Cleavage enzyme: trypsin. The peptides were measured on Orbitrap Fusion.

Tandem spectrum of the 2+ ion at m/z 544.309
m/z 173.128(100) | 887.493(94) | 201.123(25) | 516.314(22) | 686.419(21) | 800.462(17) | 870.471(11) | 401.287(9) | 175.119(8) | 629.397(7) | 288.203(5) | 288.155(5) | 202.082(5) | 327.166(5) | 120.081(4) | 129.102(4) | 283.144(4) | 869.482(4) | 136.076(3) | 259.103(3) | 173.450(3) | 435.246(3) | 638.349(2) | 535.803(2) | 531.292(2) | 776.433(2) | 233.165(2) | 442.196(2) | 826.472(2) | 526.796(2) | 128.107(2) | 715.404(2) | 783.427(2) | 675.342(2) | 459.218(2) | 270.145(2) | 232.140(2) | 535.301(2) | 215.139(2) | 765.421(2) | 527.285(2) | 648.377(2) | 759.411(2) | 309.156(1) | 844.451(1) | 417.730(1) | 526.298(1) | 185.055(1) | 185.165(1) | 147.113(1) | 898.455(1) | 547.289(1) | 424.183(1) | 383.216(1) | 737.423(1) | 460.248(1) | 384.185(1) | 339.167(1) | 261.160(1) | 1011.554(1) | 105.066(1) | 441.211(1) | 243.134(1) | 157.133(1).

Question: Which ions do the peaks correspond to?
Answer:
  175.119 y1
  288.203 y2
  401.287 y3
  516.314 y4
  629.397 y5
  686.419 y6
  800.462 y7
  887.493 y8
  201.123 b2
  288.155 b3
  459.218 b5
  869.482 y8-H2O
  870.471 y8-NH3
  435.246 y8-H2O++
  270.145 b3-H2O
  384.185 b4-H2O
  441.211 b5-H2O
  442.196 b5-NH3
  173.128 a2
  535.301 prec-H2O++
  202.082 int. SN
  259.103 int. SNG

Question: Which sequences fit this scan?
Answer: SISNGIDIIR, 0.99

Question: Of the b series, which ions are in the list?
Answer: b2, b3 and b5.

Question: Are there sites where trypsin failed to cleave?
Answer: None were missed.

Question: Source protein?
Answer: Oxaloacetate decarboxylase alpha subunit (ABID13_002800, A0AA41K5X9, Enterocloster citroniae), residues 110 to 119.